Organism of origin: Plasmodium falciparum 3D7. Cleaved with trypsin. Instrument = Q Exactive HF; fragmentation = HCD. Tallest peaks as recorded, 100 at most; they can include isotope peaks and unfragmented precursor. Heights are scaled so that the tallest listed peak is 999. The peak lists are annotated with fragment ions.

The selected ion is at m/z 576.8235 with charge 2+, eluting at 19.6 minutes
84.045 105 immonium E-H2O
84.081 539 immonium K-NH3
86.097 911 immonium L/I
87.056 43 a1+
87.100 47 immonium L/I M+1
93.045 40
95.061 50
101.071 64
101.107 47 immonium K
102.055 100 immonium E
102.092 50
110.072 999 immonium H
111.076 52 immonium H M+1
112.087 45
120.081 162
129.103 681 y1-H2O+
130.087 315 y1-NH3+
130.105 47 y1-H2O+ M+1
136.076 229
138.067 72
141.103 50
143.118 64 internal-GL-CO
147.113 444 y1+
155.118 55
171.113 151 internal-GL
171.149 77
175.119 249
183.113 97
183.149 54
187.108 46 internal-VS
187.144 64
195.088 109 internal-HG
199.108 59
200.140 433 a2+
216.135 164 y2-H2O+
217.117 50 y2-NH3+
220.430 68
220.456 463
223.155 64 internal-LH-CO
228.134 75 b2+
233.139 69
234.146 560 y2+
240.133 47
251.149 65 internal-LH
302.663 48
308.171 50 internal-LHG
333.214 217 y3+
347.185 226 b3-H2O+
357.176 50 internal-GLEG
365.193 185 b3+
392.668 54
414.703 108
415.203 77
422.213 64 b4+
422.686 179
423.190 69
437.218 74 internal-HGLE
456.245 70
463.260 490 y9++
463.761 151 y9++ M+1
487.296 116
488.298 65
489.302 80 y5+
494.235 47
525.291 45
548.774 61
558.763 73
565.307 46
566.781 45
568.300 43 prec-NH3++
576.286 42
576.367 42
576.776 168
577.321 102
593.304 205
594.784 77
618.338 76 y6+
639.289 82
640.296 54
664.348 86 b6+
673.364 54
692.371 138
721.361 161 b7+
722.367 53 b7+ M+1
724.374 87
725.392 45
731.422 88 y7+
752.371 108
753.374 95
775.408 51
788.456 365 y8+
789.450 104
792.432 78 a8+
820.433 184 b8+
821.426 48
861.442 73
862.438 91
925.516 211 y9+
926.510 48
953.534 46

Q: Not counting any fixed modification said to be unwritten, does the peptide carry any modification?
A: Modifications to report: none.

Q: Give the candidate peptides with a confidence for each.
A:
  NLHGLEGVVSK, probability 99%

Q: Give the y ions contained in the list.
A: y1, y2, y3, y5, y6, y7, y8 and y9.

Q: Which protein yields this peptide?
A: Rhoptry neck protein 3 (PF3D7_1252100, Q8I4R5), residues 1076 to 1086.